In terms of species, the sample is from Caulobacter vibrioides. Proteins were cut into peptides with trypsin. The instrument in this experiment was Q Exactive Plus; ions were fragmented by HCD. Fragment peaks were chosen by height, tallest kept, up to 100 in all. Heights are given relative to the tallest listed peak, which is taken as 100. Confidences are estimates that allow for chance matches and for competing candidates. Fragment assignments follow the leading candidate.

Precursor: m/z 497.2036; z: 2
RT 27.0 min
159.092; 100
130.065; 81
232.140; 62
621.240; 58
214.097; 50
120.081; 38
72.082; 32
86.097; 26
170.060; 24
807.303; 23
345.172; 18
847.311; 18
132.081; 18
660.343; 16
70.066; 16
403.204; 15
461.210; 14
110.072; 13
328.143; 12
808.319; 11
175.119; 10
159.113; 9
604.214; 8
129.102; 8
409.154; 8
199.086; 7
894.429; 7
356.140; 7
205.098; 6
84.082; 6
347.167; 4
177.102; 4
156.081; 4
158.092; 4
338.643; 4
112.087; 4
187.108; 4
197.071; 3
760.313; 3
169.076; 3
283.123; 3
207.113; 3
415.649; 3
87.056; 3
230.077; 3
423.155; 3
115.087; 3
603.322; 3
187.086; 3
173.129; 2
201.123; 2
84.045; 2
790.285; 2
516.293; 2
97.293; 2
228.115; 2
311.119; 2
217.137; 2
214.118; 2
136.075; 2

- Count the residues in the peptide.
  Residue count: 7.

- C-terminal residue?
  Residue: arginine (R).

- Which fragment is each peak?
  immonium W = 159.092, y2 = 232.140, y5 = 621.240, a2 = 345.172, y4 = 461.210, y1 = 175.119, y5-NH3 = 604.214, y3 = 347.167, y1-NH3 = 158.092, immonium R-NH3 = 112.087, immonium N = 87.056

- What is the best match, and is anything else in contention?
  1. WWC(cam)NDGR [almost certain]

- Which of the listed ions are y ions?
  y1, y2, y3, y4 and y5.